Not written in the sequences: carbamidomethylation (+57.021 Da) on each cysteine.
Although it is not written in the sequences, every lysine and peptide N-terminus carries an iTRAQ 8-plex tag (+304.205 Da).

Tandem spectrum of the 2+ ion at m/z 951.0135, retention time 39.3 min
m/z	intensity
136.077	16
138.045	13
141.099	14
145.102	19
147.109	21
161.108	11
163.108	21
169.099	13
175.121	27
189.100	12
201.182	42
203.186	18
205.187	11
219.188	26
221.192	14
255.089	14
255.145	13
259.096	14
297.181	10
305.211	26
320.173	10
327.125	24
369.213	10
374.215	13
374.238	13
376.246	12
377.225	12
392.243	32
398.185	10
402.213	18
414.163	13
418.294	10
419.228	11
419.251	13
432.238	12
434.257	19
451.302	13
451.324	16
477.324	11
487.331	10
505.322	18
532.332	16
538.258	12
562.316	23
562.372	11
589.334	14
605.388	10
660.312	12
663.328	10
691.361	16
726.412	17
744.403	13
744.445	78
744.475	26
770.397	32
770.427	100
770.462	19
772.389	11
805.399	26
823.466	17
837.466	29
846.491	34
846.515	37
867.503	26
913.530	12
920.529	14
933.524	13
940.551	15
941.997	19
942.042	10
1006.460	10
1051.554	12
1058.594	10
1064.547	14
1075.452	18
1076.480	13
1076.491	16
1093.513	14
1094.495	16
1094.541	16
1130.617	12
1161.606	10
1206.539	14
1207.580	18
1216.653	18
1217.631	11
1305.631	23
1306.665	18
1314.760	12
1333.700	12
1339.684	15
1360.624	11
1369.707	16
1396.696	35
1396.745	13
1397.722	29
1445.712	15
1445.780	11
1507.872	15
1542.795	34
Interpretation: SLGSSSQIFTGIFPR - 90%
PTMs: only the fixed ones
Precursor mass error: -12.4 ppm
Matched intensity: 16%
Bond coverage: 7 of 14
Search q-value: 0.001
Species: Arachis hypogaea
Measured neutral mass: 1900.012 Da
Residues whose order the peaks leave open: S4-I8, F9-T10, I12-P14
Peak annotations:
- 175.121: y1
- 255.145: y2-NH3
- 305.211: intact tag
- 392.243: b1
- 402.213: y3-NH3
- 419.228: y7++
- 477.324: a2
- 505.322: b2
- 532.332: y4
- 589.334: y5
- 837.466: y7
- 933.524: y8-NH3
- 941.997: precursor-H2O++
- 1339.684: y12
- 1369.707: b11
- 1396.745: y13

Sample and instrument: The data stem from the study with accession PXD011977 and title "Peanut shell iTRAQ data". Taxon: Arachis hypogaea. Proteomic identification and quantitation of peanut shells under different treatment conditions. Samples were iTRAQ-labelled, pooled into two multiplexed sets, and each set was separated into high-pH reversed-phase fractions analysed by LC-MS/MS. The sample: run type: fraction series; material: shell; extract: high-pH reversed-phase peptide fraction; itraq channels: mixed treatment conditions. enzyme=trypsin. The experiment used TripleTOF 5600 as its mass spectrometer.